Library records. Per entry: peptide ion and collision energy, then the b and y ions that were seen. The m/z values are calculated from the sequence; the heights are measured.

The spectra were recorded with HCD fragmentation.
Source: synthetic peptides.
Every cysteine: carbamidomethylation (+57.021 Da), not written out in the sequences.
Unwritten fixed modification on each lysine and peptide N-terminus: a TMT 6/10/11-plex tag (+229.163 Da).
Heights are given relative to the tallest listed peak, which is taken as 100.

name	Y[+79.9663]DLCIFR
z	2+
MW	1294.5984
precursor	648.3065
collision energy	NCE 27
175.119   73% y(1); 322.187   30% y(2); 435.271   18% y(3)
588.227   100% b(2); 595.302   10% y(4); 701.311   14% b(3)
708.386   78% y(5); 861.342   37% b(4); 974.426   46% b(5)
1121.494   23% b(6)

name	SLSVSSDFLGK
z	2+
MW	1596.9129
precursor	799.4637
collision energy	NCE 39
317.202   84% b(1); 376.276   42% y(1); 430.286   57% b(2)
433.297   96% y(2); 517.318   100% b(3); 546.381   35% y(3)
616.387   44% b(4); 693.450   86% y(4); 703.419   27% b(5)
790.451   42% b(6); 808.477   18% y(5); 895.509   24% y(6)
905.478   87% b(7); 982.541   49% y(7); 1052.546   33% b(8)
1081.609   14% y(8); 1165.630   18% b(9); 1168.641   28% y(9)
1222.652   8% b(10); 1281.725   13% y(10)

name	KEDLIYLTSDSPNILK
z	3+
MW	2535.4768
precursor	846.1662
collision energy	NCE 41
358.739   3% b(2)²⁺; 376.276   27% y(1); 416.252   100% b(3)²⁺
472.794   39% b(4)²⁺; 489.360   25% y(2); 529.337   39% b(5)²⁺
587.428   3% b(1); 602.444   8% y(3); 610.868   24% b(6)²⁺
667.410   6% b(7)²⁺; 716.471   7% b(2); 717.934   1% b(8)²⁺
813.540   11% y(5); 818.964   2% b(10)²⁺; 831.498   18% b(3)
900.572   6% y(6); 944.582   9% b(4); 1015.599   1% y(7)
1057.666   7% b(5); 1102.631   2% y(8); 1203.678   2% y(9)
1220.729   3% b(6)